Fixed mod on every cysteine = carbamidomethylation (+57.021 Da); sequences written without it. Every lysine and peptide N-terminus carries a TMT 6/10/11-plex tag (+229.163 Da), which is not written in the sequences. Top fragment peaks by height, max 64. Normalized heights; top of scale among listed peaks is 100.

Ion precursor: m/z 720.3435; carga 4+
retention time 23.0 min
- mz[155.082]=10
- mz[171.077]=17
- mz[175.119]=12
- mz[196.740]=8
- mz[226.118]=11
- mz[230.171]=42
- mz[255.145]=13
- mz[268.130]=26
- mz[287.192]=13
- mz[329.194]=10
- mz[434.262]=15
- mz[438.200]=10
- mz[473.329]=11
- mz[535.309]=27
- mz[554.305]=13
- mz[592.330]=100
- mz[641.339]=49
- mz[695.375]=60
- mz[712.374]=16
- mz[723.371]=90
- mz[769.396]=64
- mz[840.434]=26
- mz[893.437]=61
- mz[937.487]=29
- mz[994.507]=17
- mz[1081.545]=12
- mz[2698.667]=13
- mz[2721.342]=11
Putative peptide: GFTGMP(ox)GPP(ox)GPP(ox)GPSGESGPAGASGPAGPR - toss-up, 50%; else something unlisted - toss-up, 50%
Observed mass: 2877.345 Da
Fragment assignments:
- internal GP, 155.08
- internal P(ox)G, 171.08
- y1, 175.12
- internal GPA, 226.12
- tag ion, 230.17
- y2-NH3, 255.15
- internal P(ox)GP, 268.13
- b1, 287.19
- y3, 329.19
- b2, 434.26
- internal P(ox)GPP(ox)G, 438.20
- b3, 535.31
- y6, 554.31
- b4, 592.33
- y7, 641.34
- a5, 695.38
- y8, 712.37
- b5, 723.37
- y9, 769.40
- y10, 840.43
- b7, 893.44
- y11, 937.49
- y12, 994.51
- y13, 1081.55

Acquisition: Organism(s): Danio rerio. Experimental condition: material: testis; time: 21 days exposure. The protease here was trypsin. Instrument = Q Exactive.